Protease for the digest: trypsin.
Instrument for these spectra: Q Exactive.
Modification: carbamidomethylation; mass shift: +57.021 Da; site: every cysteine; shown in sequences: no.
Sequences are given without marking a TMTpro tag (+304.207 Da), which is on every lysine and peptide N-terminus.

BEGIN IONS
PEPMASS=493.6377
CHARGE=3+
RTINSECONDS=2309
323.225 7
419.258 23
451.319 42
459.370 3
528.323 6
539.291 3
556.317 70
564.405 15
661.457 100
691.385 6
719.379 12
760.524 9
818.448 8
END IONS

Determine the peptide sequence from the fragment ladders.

The precursor appears at m/z 493.6377 with charge 3+; its neutral mass is 1477.891 Da.

The y-ion series, read from the C-terminus, with a start of 19.018 (water plus a proton):
y1 451.319: +432.301 = K(+304.21)
y2 564.405: +113.086 = L/I
y3 661.457: +97.052 = P
y4 760.524: +99.067 = V
From the last y ion up to MH+: 718.37 = a stretch that the mass alone does not identify

b series, N-terminal end first, starting from the mass of a proton (1.007):
b1 419.258: +418.251 = N with the terminal +304.21
b2 556.317: +137.059 = H
b3 719.379: +163.062 = Y
b4 818.448: +99.069 = V
Remainder from the last b ion to MH+ minus water: 642.44 = a stretch that the mass alone does not identify

Peptide matched to the spectrum: NHYVPLK, computed mass 1477.890 Da. Caveat: nothing in these steps tells L from I.

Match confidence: 0.99
Peak annotations: 419.258 b1 | 451.319 y1 | 528.323 a2 | 539.291 b2-NH3 | 556.317 b2 | 564.405 y2 | 661.457 y3 | 691.385 a3 | 719.379 b3 | 760.524 y4 | 818.448 b4